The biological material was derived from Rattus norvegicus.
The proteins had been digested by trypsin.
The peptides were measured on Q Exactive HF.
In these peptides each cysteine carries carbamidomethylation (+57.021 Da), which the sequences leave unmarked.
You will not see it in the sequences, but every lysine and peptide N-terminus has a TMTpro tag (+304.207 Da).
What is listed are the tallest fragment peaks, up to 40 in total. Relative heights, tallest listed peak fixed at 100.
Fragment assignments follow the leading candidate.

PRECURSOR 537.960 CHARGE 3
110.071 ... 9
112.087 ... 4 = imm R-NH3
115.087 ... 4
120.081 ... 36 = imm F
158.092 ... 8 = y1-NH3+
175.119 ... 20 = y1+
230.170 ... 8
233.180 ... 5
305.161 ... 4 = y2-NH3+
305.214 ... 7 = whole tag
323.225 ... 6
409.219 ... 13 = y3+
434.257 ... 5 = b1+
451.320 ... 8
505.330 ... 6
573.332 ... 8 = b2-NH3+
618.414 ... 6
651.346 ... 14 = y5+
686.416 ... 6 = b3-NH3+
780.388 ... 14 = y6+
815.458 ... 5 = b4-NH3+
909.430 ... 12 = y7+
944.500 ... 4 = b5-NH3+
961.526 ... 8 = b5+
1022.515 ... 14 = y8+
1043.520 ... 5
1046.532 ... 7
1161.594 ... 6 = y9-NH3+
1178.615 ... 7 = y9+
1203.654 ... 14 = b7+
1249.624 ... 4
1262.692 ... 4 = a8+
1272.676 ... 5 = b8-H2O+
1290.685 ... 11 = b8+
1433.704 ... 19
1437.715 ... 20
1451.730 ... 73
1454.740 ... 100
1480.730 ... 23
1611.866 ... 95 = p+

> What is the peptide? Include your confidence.
ERLEEIESFR
Confidence: very high, 99%

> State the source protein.
ERC protein 2 (Erc2, Q8K3M6), residues 610 to 619 (shared; other genes: 1).

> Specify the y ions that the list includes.
y1, y3, y5, y6, y7, y8 and y9.

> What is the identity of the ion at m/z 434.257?
The signal at m/z 434.257 corresponds to b1+, namely the first residue (E), charge 1+.

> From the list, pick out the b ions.
b1, b5, b7 and b8.